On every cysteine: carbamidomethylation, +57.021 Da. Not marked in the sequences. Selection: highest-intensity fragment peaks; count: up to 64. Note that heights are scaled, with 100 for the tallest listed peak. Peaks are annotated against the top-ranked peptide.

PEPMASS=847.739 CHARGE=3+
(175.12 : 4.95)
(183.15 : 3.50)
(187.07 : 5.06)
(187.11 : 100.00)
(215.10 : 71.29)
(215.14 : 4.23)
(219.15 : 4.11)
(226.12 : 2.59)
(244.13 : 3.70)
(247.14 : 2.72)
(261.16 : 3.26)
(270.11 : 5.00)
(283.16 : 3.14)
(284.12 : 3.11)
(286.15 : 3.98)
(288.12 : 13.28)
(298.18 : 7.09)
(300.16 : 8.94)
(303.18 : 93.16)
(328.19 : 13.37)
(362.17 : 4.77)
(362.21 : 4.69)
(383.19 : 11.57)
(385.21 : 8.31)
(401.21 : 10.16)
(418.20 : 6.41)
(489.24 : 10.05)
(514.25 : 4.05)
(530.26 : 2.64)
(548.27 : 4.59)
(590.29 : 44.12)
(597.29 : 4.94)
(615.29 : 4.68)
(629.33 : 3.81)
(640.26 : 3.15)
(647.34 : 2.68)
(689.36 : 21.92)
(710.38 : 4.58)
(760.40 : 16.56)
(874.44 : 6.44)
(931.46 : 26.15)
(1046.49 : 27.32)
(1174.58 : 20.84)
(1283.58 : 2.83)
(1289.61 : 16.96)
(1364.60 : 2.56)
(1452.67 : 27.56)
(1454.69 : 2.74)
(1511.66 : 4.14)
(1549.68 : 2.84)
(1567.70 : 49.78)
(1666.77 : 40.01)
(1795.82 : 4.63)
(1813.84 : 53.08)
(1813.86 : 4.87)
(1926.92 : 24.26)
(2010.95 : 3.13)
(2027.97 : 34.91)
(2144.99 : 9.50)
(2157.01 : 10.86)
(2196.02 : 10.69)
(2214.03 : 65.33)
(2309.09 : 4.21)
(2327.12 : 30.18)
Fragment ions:
175.12  y1 +R
303.18  y2 +Q
418.20  y3 +D
489.24  y4 +A
590.29  y5 +T
689.36  y6 +V
760.40  y7 +A
874.44  y8 +N
931.46  y9 +G
1046.49  y10 +D
1174.58  y11 +K
1289.61  y12 +D
1452.67  y13 +Y
1567.70  y14 +D
1666.77  y15 +V
1813.84  y16 +F
1926.92  y17 +L
2027.97  y18 +T
2157.01  y19 +E
2214.03  y20 +G
2327.12  y21 +L
215.10  b2 +DV
328.19  b3 +L
385.21  b4 +G
514.25  b5 +E
615.29  b6 +T
286.15  y2-NH3
1549.68  y14-H2O
1795.82  y16-H2O
2010.95  y18-NH3
2196.02  y20-H2O
2309.09  y21-H2O
597.29  b6-H2O
710.38  b7-H2O
187.11  a2
187.07  internal GE
215.14  internal TL
219.15  internal FV-CO
244.13  internal DK
247.14  internal FV
261.16  internal LF
270.11  internal GET-H2O
288.12  internal GET
300.16  internal LGE
362.17  internal FVD
362.21  internal TLF
401.21  internal LGET
Likeliest peptide: DVLGETLFVDYDKDGNAVTADQR
Confidence: 99%
Not ruled out: none in contention
Modified residues: none; Calculated monoisotopic mass: 2540.2031 Da; Matched intensity: 93%; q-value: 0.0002; Order taken from the database: D1-V2

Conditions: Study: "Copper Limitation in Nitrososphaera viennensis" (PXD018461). The specimen is from Nitrososphaera viennensis EN76. Conditions of this sample: strain: EN76; material: cells; treatment: copper limitation (TETA chelator); time: 13 days; extract: TRIzol protein extract. Protease: trypsin. Instrument: Q Exactive Plus. Fragments with a clear isotope pattern were recalculated as singly charged ions.